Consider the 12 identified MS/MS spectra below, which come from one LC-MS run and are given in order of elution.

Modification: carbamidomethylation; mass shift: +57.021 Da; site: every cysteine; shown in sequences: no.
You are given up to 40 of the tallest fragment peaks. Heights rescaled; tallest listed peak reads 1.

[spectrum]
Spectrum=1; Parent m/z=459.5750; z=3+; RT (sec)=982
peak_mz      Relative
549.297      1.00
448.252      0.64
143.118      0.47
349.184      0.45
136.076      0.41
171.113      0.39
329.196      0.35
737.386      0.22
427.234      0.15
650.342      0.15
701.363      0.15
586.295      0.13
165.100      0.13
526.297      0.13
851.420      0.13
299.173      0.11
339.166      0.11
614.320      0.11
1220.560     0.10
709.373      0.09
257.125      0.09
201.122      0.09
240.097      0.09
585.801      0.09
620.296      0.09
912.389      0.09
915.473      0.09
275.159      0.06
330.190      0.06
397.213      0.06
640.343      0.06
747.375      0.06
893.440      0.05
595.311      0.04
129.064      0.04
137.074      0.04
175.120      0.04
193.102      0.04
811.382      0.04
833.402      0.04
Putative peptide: AVQQVNSTTVSSR
Estimated confidence: 99%
Close rivals: nothing close
Formula: C55H97N19O22; Bonds covered: 10 of 12; Organism: Cicer arietinum; Precursor neutral mass: 1375.703 Da; Order not shown by the fragments: A1-V2
Marked peaks:
y1: 175.120
y3: 349.184
y4: 448.252
y5: 549.297
y6: 650.342
y7: 737.386
y8: 851.420
b2: 171.113
b3: 299.173
b4: 427.234
b5: 526.297
b6: 640.343
y8-H2O: 833.402
b7-H2O: 709.373
b8-NH3: 811.382
a2: 143.118
int(TV): 201.122
int(QQ): 257.125

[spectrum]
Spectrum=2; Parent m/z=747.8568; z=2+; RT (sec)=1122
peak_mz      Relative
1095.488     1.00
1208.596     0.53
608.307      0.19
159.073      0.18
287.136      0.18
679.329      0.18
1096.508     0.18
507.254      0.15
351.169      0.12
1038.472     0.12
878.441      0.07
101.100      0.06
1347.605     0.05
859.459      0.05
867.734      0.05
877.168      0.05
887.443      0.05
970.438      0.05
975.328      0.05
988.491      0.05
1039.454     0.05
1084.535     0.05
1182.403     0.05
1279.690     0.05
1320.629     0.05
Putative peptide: SAQLGCAQATCTVK
Estimated confidence: 90%
Close rivals: nothing close
Formula: C59H103N19O22S2; Bonds covered: 6 of 13; Organism: Cicer arietinum; Precursor neutral mass: 1493.699 Da; Order not shown by the fragments: S1-Q3, A7-A9, C11-K14
Marked peaks:
y4: 507.254
y5: 608.307
y8: 878.441
y9: 1038.472
y10: 1095.488
b3: 287.136
b10-H2O: 970.438

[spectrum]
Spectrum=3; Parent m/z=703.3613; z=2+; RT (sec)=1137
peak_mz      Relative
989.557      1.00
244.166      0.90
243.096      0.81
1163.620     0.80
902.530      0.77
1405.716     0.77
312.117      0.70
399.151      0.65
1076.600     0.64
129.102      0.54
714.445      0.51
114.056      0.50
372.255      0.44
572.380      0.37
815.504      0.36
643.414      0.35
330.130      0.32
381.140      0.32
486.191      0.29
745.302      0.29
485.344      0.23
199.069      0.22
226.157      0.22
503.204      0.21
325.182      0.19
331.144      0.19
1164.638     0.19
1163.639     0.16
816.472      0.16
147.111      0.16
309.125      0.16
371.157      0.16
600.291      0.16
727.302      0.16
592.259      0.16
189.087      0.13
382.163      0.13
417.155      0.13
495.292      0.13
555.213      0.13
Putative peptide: (+42.01)-AESSSSTAASLKPK
Estimated confidence: 99%
Close rivals: nothing close
Formula: C58H100N16O24; Bonds covered: 13 of 13; Organism: Cicer arietinum; Precursor neutral mass: 1404.708 Da; Order not shown by the fragments: none
Marked peaks:
y1: 147.111
y2: 244.166
y3: 372.255
y4: 485.344
y5: 572.380
y6: 643.414
y7: 714.445
y8: 815.504
y9: 902.530
y10: 989.557
y10 2+: 495.292
y11: 1076.600
y12: 1163.620
b1: 114.056
b2: 243.096
b3: 330.130
b4: 417.155
y1-H2O: 129.102
y2-H2O: 226.157
b3-H2O: 312.117
b4-H2O: 399.151
b5-H2O: 486.191
b8-H2O: 745.302
p: 1405.716
int(ST): 189.087

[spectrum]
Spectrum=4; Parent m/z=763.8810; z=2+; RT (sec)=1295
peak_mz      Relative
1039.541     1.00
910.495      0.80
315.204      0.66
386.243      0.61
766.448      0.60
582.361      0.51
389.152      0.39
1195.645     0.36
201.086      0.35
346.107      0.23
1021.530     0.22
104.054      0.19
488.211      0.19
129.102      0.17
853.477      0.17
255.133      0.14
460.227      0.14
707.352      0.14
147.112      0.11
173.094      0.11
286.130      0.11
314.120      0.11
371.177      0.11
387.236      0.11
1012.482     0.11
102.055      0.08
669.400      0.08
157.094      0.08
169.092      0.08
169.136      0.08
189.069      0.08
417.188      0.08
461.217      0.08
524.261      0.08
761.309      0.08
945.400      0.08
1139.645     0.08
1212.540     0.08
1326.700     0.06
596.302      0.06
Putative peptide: AEMGVEGSPSPVAPAK
Estimated confidence: 99%
Close rivals: nothing close
Formula: C65H107N17O23S; Bonds covered: 12 of 15; Precursor neutral mass: 1525.747 Da; Order not shown by the fragments: A1-E2, P11-V12, P14-A15
Marked peaks:
y1: 147.112
y3: 315.204
y4: 386.243
y6: 582.361
y7: 669.400
y8: 766.448
y9: 853.477
y10: 910.495
y11: 1039.541
y13: 1195.645
b2: 201.086
b4: 389.152
b5: 488.211
b8: 761.309
b10: 945.400
b13: 1212.540
y1-H2O: 129.102
y11-H2O: 1021.530
b3-H2O: 314.120
a2: 173.094
int(MG): 189.069
E immonium: 102.055
M immonium: 104.054

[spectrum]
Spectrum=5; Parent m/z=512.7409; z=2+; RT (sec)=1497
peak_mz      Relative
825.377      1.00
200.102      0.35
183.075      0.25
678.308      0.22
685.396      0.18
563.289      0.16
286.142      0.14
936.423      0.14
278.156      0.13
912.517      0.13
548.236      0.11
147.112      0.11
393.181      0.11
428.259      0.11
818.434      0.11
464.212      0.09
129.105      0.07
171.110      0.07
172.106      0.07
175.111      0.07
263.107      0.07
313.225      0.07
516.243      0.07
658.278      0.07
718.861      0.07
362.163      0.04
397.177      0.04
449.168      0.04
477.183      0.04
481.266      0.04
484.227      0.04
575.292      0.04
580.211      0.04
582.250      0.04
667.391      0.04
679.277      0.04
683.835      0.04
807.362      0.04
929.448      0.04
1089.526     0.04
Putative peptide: AQFDVADMK
Estimated confidence: 99%
Close rivals: nothing close
Formula: C44H69N11O15S; Bonds covered: 7 of 8; Organism: Cicer arietinum; Precursor neutral mass: 1023.467 Da; Order not shown by the fragments: A1-Q2
Marked peaks:
y1: 147.112
y2: 278.156
y3: 393.181
y4: 464.212
y5: 563.289
y6: 678.308
y7: 825.377
b2: 200.102
y7-H2O: 807.362
y8-NH3: 936.423
b2-NH3: 183.075
a2: 172.106

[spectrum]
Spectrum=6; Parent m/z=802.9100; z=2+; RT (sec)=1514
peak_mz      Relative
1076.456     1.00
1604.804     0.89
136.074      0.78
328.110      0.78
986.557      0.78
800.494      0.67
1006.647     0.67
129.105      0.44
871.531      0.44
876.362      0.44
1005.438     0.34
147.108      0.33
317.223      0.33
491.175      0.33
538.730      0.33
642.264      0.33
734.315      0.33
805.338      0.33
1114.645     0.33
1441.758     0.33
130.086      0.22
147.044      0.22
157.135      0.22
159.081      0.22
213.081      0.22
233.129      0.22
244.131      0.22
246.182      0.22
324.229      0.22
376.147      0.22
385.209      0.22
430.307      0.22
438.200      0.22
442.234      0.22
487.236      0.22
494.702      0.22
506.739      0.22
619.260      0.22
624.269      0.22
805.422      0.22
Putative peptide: YPDDKDAAEAVIAVK
Estimated confidence: 99%
Close rivals: nothing close
Formula: C71H113N17O25; Bonds covered: 11 of 14; Organism: Cicer arietinum; Precursor neutral mass: 1603.805 Da; Order not shown by the fragments: P2-D3, E9-A10, V14-K15
Marked peaks:
y2: 246.182
y3: 317.223
y4: 430.307
y8: 800.494
y9: 871.531
y10: 986.557
y11: 1114.645
y14: 1441.758
b3: 376.147
b4: 491.175
b5: 619.260
b7: 805.338
b8: 876.362
b10: 1076.456
b10 2+: 538.730
y1-NH3: 130.086
b9-NH3 2+: 494.702
a2: 233.129
int(DK): 244.131
Y immonium: 136.074

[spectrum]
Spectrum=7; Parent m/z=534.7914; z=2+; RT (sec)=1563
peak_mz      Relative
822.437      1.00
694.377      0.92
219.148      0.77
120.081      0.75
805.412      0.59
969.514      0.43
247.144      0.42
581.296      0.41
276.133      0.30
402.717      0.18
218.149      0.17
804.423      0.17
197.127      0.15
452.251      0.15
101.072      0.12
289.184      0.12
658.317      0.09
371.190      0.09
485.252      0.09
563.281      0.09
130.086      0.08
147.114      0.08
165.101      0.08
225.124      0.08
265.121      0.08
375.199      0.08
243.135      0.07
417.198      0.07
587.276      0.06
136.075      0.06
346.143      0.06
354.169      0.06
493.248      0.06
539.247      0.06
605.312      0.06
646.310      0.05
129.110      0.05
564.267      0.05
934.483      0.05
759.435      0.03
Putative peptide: VFQIEYAAK
Estimated confidence: 99%
Close rivals: nothing close
Formula: C51H77N11O14; Bonds covered: 8 of 8; Organism: Cicer arietinum; Precursor neutral mass: 1067.568 Da; Order not shown by the fragments: none
Marked peaks:
y1: 147.114
y2: 218.149
y3: 289.184
y4: 452.251
y5: 581.296
y6: 694.377
y7: 822.437
y8: 969.514
y8 2+: 485.252
b2: 247.144
b3: 375.199
y1-NH3: 130.086
y5-H2O: 563.281
y5-NH3: 564.267
y7-H2O: 804.423
y7-NH3: 805.412
y7-H2O 2+: 402.717
a2: 219.148
int(IE-H2O): 225.124
int(IE): 243.135
int(FQ): 276.133
int(QIE): 371.190
Q immonium: 101.072
F immonium: 120.081
Y immonium: 136.075

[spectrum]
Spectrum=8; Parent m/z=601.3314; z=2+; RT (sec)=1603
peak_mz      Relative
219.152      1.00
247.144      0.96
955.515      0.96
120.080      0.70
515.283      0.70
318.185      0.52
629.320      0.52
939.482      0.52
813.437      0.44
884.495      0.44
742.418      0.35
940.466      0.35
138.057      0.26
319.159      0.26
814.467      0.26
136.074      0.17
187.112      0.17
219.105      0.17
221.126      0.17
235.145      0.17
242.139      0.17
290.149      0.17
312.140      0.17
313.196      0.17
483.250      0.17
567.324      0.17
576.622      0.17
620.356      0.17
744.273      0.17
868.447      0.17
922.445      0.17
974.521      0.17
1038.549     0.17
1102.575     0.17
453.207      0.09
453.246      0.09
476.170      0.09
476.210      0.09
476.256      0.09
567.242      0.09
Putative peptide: VFAAALNPVDGK
Estimated confidence: 99%
Close rivals: nothing close
Formula: C55H88N14O16; Bonds covered: 8 of 11; Organism: Cicer arietinum; Precursor neutral mass: 1200.648 Da; Order not shown by the fragments: P8-V9, D10-K12
Marked peaks:
y3: 319.159
y5: 515.283
y6: 629.320
y7: 742.418
y8: 813.437
y9: 884.495
y10: 955.515
y11: 1102.575
b2: 247.144
b3: 318.185
a2: 219.152
int(FAA): 290.149
F immonium: 120.080

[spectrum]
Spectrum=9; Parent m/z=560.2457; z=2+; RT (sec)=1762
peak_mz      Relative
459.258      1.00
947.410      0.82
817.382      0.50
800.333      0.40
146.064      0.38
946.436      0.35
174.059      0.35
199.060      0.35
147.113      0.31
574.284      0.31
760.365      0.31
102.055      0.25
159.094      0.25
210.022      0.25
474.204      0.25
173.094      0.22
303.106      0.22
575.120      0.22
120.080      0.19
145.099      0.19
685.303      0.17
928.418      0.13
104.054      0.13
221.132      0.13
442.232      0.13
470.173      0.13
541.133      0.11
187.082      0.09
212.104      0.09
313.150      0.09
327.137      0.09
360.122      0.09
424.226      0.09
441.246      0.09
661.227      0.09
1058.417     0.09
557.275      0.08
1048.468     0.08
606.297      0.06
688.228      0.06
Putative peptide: (+42.01)-MEGWDPNTK
Estimated confidence: 90%
Close rivals: nothing close
Formula: C48H70N12O17S; Bonds covered: 6 of 8; Organism: Cicer arietinum; Precursor neutral mass: 1118.477 Da; Order not shown by the fragments: P6-T8
Marked peaks:
y1: 147.113
y4: 459.258
y5: 574.284
y6: 760.365
y7: 817.382
y8: 946.436
b1: 174.059
b2: 303.106
b3: 360.122
b5: 661.227
y4-H2O: 441.246
y4-NH3: 442.232
y8-H2O: 928.418
a1: 146.064
int(PN): 212.104
int(PNT): 313.150
E immonium: 102.055
M immonium: 104.054
W immonium: 159.094

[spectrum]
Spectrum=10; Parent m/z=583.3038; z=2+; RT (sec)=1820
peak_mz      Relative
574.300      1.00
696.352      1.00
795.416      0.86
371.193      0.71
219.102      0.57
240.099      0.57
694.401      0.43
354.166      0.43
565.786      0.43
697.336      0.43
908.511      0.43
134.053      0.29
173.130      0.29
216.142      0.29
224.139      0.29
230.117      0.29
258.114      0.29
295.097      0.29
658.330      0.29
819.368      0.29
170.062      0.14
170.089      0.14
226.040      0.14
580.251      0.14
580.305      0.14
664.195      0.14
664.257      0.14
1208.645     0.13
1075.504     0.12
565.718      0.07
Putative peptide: QEIVTCFLR
Estimated confidence: 90%
Close rivals: nothing close
Formula: C51H84N14O15S; Bonds covered: 3 of 8; Organism: Cicer arietinum; Precursor neutral mass: 1164.593 Da; Order not shown by the fragments: Q1-E2, T5-R9
Marked peaks:
y5: 696.352
y6: 795.416
y7: 908.511
b3: 371.193
b2-H2O: 240.099
b3-NH3: 354.166
a2: 230.117
p-H2O 2+: 574.300

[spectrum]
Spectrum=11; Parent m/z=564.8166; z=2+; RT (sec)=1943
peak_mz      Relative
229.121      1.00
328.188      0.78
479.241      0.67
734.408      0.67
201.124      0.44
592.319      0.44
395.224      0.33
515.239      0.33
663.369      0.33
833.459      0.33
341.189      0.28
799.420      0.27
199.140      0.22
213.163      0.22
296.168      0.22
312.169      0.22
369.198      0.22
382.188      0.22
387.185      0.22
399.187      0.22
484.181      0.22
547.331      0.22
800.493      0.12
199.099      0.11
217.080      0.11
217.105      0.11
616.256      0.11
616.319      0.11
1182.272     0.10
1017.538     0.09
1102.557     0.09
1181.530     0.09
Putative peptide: (-17.03)-QAIVAAITSGSK
Estimated confidence: 90%
Close rivals: nothing close
Formula: C49H85N13O17; Bonds covered: 5 of 11; Organism: Cicer arietinum; Precursor neutral mass: 1127.619 Da; Order not shown by the fragments: Q1-I3, T8-K12
Marked peaks:
y5: 479.241
y6: 592.319
y7: 663.369
y8: 734.408
y9: 833.459
b4: 395.224

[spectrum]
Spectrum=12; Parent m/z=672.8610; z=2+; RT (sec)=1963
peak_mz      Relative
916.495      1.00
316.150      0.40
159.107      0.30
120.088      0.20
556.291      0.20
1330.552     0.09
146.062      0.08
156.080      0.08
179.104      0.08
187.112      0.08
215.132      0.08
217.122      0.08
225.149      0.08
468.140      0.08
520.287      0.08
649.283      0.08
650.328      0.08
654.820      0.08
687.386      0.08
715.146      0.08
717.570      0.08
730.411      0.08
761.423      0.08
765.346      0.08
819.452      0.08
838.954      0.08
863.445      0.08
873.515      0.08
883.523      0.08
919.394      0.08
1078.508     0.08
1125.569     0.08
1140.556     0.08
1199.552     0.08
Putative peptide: SVELPGLTWGASK
Estimated confidence: 90%
Close rivals: nothing close
Formula: C61H97N15O19; Bonds covered: 3 of 12; Organism: Cicer arietinum; Precursor neutral mass: 1343.707 Da; Order not shown by the fragments: S1-E3, G6-K13
Marked peaks:
y8: 819.452
y9: 916.495
b3: 316.150
y2-NH3: 217.122

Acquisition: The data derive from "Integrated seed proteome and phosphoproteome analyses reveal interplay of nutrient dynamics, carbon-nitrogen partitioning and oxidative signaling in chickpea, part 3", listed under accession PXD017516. Taxonomy: Cicer arietinum. Phenol extraction with methanolic ammonium acetate precipitation, TFE-based in-solution trypsin digestion, TiO2 phosphopeptide enrichment; LC-MS/MS on TripleTOF 6600. Enzymatic digestion was performed using trypsin. The peptides were measured on TripleTOF 6600.